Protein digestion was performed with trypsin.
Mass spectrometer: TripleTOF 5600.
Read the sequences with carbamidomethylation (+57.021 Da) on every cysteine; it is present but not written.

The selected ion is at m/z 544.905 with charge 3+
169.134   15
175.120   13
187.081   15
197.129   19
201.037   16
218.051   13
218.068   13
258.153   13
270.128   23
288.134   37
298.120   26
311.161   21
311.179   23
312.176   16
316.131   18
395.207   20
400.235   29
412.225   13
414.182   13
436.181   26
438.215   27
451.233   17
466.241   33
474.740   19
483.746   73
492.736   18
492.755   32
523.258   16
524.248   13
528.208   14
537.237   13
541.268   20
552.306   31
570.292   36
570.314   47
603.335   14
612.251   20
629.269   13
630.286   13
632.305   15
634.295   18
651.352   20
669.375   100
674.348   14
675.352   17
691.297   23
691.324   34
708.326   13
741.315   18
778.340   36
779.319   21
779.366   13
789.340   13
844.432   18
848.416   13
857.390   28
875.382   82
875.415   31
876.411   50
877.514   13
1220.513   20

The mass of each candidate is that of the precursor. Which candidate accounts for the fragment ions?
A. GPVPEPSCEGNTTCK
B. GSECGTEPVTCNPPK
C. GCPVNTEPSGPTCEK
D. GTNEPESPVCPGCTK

Answer C: GCPVNTEPSGPTCEK.

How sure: almost certain, 99%
Peak labels:
436.181  y(3)
537.237  y(4)
634.295  y(5)
691.297  y(6)
778.340  y(7)
875.382  y(8)
708.326  y(13)^2
414.182  b(4)
629.269  b(6)
857.390  y(8)-H2O
612.251  b(6)-NH3